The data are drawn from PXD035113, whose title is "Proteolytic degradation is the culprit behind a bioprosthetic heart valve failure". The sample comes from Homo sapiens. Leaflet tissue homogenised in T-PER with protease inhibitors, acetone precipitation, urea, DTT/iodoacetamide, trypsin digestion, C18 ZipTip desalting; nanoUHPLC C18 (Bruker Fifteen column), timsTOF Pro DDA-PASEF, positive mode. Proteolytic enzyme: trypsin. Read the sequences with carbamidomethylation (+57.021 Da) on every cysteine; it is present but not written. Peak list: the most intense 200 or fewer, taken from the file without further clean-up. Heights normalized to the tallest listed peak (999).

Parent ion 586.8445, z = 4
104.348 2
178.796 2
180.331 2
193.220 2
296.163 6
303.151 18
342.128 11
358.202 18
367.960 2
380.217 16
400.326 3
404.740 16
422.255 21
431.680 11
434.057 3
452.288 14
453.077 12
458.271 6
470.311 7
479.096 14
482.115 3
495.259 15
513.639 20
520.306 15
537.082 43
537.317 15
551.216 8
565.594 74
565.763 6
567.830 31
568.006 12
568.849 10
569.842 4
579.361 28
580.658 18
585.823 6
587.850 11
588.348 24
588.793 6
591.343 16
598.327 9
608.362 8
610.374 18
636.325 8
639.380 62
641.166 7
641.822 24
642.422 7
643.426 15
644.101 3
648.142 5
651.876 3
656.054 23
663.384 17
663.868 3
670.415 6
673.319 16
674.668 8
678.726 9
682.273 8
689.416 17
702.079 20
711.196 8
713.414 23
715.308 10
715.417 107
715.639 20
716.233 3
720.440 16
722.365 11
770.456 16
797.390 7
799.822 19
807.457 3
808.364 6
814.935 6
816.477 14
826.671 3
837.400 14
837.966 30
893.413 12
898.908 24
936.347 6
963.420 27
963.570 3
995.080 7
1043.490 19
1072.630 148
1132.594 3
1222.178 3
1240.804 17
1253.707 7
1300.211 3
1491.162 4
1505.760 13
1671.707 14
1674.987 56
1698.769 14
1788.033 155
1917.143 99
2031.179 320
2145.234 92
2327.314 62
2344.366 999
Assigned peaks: y4 458.271, y9^2 520.306, y14^2 837.966, y15 1788.033, y16^3 639.380, y17 2031.179, y18^2 1072.630, y18^3 715.417, b6 670.415, b7 807.457, a6 642.422, parent 2344.366
Candidate: SILDKLHLTQRPTLNRPVSR
Match confidence: 0.90
Chemical formula: C102H178N34O29
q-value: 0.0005
From protein: Inhibin beta C chain (INHBC, P55103)
Taxon: Homo sapiens
Measured neutral mass: 2343.349 Da